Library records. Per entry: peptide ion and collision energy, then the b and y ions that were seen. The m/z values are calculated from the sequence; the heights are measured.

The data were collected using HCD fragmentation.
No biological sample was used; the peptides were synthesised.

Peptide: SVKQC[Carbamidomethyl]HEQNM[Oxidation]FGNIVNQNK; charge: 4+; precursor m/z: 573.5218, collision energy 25
886.474,7 [y8]; 845.377,35 [b14 2+];
829.453,16 [y7]; 788.835,100 [b13 2+];
731.814,21 [b12 2+]; 715.410,16 [y6];
703.303,22 [b11 2+]; 702.327,3 [y17 3+];
677.644,15 [b17 3+]; 647.814,3 [y11 2+];
634.958,28 [b16 3+]; 629.769,65 [b10 2+];
602.326,99 [y5]; 563.921,35 [b14 3+];
556.251,44 [b9 2+]; 526.226,9 [b13 3+];
503.257,88 [y4]; 499.230,7 [b8 2+];
488.212,9 [b12 3+]; 420.182,24 [b10 3+];
389.214,4 [y3]; 371.170,9 [b9 3+];
358.208,3 [y6 2+]; 301.666,9 [y5 2+];
261.156,7 [y2]; 252.132,3 [y4 2+];
187.108,3 [b2]; 147.113,4 [y1]

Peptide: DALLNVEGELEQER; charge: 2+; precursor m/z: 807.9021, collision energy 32
1315.649,21 [y11]; 1202.565,77 [y10];
1088.522,39 [y9]; 989.453,100 [y8];
860.411,69 [y7]; 803.389,7 [y6];
755.393,2 [b7]; 674.347,21 [y5];
626.351,12 [b6]; 561.263,14 [y4];
527.282,7 [b5]; 432.220,15 [y3];
413.239,13 [b4]; 304.162,7 [y2];
300.155,93 [b3]; 187.071,38 [b2];
175.119,14 [y1]

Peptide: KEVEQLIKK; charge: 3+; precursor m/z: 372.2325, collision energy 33
758.477,15 [y6]; 727.398,3 [b6];
629.434,10 [y5]; 614.314,10 [b5];
501.376,33 [y4]; 493.798,3 [y8 2+];
486.256,35 [b4]; 484.792,5 [b8 2+];
429.276,5 [y7 2+]; 388.292,53 [y3];
357.213,35 [b3]; 275.208,100 [y2];
258.145,18 [b2]; 251.192,3 [y4 2+];
194.650,5 [y3 2+]; 147.113,53 [y1]

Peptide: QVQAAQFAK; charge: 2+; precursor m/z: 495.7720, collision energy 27
862.478,8 [y8]; 844.431,2 [b8];
773.394,1 [b7]; 763.410,84 [y7];
635.351,100 [y6]; 626.326,1 [b6];
564.314,67 [y5]; 498.267,2 [b5];
493.277,33 [y4]; 431.743,3 [y8 2+];
427.230,2 [b4]; 382.208,16 [y7 2+];
365.218,31 [y3]; 356.193,6 [b3];
282.661,2 [y5 2+]; 228.134,36 [b2];
218.150,19 [y2]; 147.113,21 [y1]

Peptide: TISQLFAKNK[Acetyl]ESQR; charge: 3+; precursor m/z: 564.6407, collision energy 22
795.934,1 [y13 2+]; 739.392,100 [y12 2+];
695.875,4 [y11 2+]; 631.846,9 [y10 2+];
575.304,10 [y9 2+]; 519.252,1 [y4];
501.770,2 [y8 2+]; 466.251,2 [y7 2+];
215.139,11 [b2]

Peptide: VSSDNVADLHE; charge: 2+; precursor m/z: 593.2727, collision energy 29
1086.470,47 [y10]; 999.438,63 [y9];
912.406,17 [y8]; 797.379,25 [y7];
683.336,21 [y6]; 584.267,100 [y5];
543.739,3 [y10 2+]; 513.230,21 [y4];
503.210,13 [b5]; 398.203,32 [y3];
389.167,2 [b4]; 285.119,38 [y2];
187.108,41 [b2]; 148.060,2 [y1]

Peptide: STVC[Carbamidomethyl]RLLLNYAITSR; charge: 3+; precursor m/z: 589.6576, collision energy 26
1291.683,3 [b11]; 1220.646,3 [b10];
1057.582,26 [b9]; 943.539,26 [b8];
937.510,21 [y8]; 840.467,3 [y14 2+];
830.455,41 [b7]; 824.426,55 [y7];
789.943,62 [y13 2+]; 740.409,45 [y12 2+];
717.371,18 [b6]; 710.383,59 [y6];
660.393,6 [y11 2+]; 646.345,4 [b11 2+];
610.826,25 [b10 2+]; 604.287,6 [b5];
547.320,100 [y5]; 529.295,15 [b9 2+];
476.283,87 [y4]; 472.273,8 [b8 2+];
469.259,2 [y8 2+]; 415.731,9 [b7 2+];
412.717,1 [y7 2+]; 363.199,46 [y3];
359.189,7 [b6 2+]; 355.695,6 [y6 2+];
262.151,6 [y2]; 238.645,4 [y4 2+];
189.087,18 [b2]; 175.119,3 [y1]

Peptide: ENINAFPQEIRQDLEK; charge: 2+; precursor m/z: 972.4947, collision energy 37
1587.812,6 [y13]; 1473.770,9 [y12];
1402.733,16 [y11]; 1255.664,100 [y10];
1158.611,5 [y9]; 1030.553,8 [y8];
901.510,10 [y7]; 788.426,6 [y6];
689.325,2 [b6]; 628.336,8 [y10 2+];
542.257,10 [b5]; 471.220,2 [b4];
357.177,6 [b3]; 244.093,23 [b2]

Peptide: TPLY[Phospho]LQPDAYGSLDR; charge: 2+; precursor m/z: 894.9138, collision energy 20
1614.709,4 [b14]; 1477.636,5 [y12];
1242.544,7 [b10]; 1234.606,19 [y11];
1121.522,22 [y10]; 1079.481,5 [b9];
1008.444,10 [b8]; 993.464,100 [y9];
844.390,13 [y14 2+]; 796.364,75 [b6];
795.864,15 [y13 2+]; 781.384,12 [y7];
710.347,8 [y6]; 668.305,21 [b5];
555.221,20 [b4]; 547.283,10 [y5];
403.230,1 [y3]; 312.192,5 [b3];
290.146,2 [y2]; 175.119,6 [y1]

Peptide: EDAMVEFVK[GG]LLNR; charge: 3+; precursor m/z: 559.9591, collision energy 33
1231.716,5 [y9]; 1132.647,22 [y8];
1003.605,35 [y7]; 856.536,36 [y6];
822.334,3 [b7]; 757.468,83 [y5];
717.400,6 [y11 2+]; 681.882,4 [y10 2+];
675.265,4 [b6]; 616.362,10 [y9 2+];
566.827,10 [y8 2+]; 546.223,5 [b5];
515.330,100 [y4]; 502.306,24 [y7 2+];
447.154,4 [b4]; 428.772,27 [y6 2+];
402.246,66 [y3]; 379.238,42 [y5 2+];
316.114,12 [b3]; 289.162,42 [y2];
245.077,13 [b2]; 175.119,14 [y1]

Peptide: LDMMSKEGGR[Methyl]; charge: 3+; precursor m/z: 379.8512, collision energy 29
778.388,40 [y7]; 647.347,100 [y6];
560.315,31 [y5]; 512.731,41 [y9 2+];
455.218,31 [y8 2+]; 432.220,65 [y4];
389.697,39 [y7 2+]; 360.159,1 [b3];
324.177,28 [y6 2+]; 303.178,40 [y3];
280.661,13 [y5 2+]; 246.156,4 [y2];
229.118,16 [b2]; 189.135,21 [y1]

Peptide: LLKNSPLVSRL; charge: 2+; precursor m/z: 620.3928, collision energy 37
1126.694,3 [y10]; 1013.610,36 [y9];
885.515,100 [y8]; 771.472,52 [y7];
684.440,63 [y6]; 587.388,5 [y5];
563.851,4 [y10 2+]; 556.345,3 [b5];
507.309,20 [y9 2+]; 474.303,7 [y4];
469.313,7 [b4]; 375.235,7 [y3];
342.724,3 [y6 2+]; 288.203,3 [y2];
227.175,5 [b2]; 132.102,3 [y1]